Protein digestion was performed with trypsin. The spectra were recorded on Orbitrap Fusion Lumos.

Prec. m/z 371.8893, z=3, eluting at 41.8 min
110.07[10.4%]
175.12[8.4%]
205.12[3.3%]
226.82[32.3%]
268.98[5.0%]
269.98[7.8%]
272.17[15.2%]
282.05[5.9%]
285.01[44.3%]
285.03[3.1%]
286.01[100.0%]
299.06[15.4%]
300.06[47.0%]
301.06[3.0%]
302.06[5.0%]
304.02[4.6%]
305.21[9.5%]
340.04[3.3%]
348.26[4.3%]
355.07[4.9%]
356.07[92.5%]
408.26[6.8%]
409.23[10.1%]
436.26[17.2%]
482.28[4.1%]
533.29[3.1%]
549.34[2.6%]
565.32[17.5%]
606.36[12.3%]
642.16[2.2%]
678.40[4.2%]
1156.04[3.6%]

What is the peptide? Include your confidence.
(tmtpro)-MIGVHPR
Assignment confidence: secure, 99%

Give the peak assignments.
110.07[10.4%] immonium H
175.12[8.4%] y1
205.12[3.3%] y3++
226.82[32.3%] ?
268.98[5.0%] ?
269.98[7.8%] ?
272.17[15.2%] y2
282.05[5.9%] ?
285.01[44.3%] ?
285.03[3.1%] ?
286.01[100.0%] ?
299.06[15.4%] ?
300.06[47.0%] ?
301.06[3.0%] ?
302.06[5.0%] ?
304.02[4.6%] ?
305.21[9.5%] intact tag
340.04[3.3%] ?
348.26[4.3%] ?
355.07[4.9%] ?
356.07[92.5%] ?
408.26[6.8%] a1
409.23[10.1%] y3
436.26[17.2%] b1
482.28[4.1%] ?
533.29[3.1%] ?
549.34[2.6%] b2
565.32[17.5%] y5
606.36[12.3%] b3
642.16[2.2%] ?
678.40[4.2%] y6
1156.04[3.6%] ?

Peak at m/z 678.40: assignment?
For m/z 678.40, the assignment is y6: the last 6 residues (IGVHPR), charge 1+.

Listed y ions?
y1, y2, y3, y5 and y6.

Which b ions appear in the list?
b1, b2 and b3.

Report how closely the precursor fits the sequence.
+1.0 ppm, based on a calculated m/z of 371.8889.